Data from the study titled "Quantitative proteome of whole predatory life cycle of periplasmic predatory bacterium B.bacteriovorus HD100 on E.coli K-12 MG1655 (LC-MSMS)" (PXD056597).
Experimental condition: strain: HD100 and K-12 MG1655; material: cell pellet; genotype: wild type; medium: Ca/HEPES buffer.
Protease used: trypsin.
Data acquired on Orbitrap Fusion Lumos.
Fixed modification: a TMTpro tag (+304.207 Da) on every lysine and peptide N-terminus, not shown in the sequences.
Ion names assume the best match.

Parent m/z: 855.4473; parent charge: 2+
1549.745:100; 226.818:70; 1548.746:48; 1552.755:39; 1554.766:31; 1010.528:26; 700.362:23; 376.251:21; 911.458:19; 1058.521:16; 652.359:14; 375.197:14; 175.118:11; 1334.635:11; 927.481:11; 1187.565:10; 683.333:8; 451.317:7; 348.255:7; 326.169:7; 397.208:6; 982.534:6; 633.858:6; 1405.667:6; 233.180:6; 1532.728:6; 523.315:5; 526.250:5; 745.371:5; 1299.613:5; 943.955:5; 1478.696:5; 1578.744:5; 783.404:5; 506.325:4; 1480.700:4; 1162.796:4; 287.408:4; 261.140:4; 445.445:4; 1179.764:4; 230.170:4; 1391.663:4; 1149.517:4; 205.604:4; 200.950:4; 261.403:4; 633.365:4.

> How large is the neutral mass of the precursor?
Applying (m/z − 1.00728) × 2 yields 1708.880 Da.

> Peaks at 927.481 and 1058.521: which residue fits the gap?
Observed 131.040, residue mass 131.040, matched to methionine (M).

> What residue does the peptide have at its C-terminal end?
Arginine, symbol R.

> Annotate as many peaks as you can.
b7 = 1010.528 | y6 = 700.362 | b1 = 376.251 | b6 = 911.458 | y10 = 1058.521 | b3 = 652.359 | y3 = 375.197 | y1 = 175.118 | y12 = 1334.635 | y9 = 927.481 | y11 = 1187.565 | y6-NH3 = 683.333 | a1 = 348.255 | PVE internal = 326.169 | PVEA internal = 397.208 | a7 = 982.534 | b2 = 523.315 | PVEAE internal = 526.250 | b4 = 783.404

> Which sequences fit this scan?
AFEMAGVPVEAER
Est. probability: 99%